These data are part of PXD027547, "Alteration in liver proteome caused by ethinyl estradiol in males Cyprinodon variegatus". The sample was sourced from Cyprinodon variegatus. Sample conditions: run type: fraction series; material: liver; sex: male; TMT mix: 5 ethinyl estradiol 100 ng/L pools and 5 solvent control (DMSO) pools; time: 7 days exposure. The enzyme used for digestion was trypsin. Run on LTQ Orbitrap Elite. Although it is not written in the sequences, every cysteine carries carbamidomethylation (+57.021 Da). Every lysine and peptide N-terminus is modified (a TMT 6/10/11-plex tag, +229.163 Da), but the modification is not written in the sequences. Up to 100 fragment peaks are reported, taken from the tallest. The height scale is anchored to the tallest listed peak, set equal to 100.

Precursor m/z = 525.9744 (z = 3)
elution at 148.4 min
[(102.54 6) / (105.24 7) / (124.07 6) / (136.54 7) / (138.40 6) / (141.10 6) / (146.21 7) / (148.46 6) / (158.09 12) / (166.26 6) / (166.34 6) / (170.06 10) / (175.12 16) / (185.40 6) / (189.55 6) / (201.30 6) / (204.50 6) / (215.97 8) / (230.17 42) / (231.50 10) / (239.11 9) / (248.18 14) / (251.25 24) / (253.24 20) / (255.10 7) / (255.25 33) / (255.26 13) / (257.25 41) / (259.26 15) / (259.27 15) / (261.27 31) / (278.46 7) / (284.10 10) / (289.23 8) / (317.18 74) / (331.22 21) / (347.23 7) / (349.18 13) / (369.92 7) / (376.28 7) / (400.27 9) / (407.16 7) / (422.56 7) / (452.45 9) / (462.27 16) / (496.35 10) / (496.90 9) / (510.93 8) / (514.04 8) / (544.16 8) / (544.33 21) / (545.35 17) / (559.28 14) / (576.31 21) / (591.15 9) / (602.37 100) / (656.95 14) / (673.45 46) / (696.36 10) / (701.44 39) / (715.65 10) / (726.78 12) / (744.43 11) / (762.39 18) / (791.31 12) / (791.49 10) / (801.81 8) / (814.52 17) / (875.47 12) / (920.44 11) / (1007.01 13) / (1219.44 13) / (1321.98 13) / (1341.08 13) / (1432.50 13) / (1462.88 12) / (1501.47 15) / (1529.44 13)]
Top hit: TITGVLWNLSSR
Reliability: confident, 99%
Modifications: only the fixed ones
Theoretical neutral mass: 1574.8983 Da
Precursor mass error: +1.9 ppm
Cleavages seen: 9 of 11
Residues whose order the peaks leave open: I2-T3
Ions assigned: 175.12 [y_1], 349.18 [y_3], 462.27 [y_4], 576.31 [y_5], 762.39 [y_6], 875.47 [y_7], 331.22 [b_1], 545.35 [b_3], 602.37 [b_4], 701.44 [b_5], 814.52 [b_6], 158.09 [y_1-NH3], 559.28 [y_5-NH3], 673.45 [a_5], 230.17 [cleaved tag]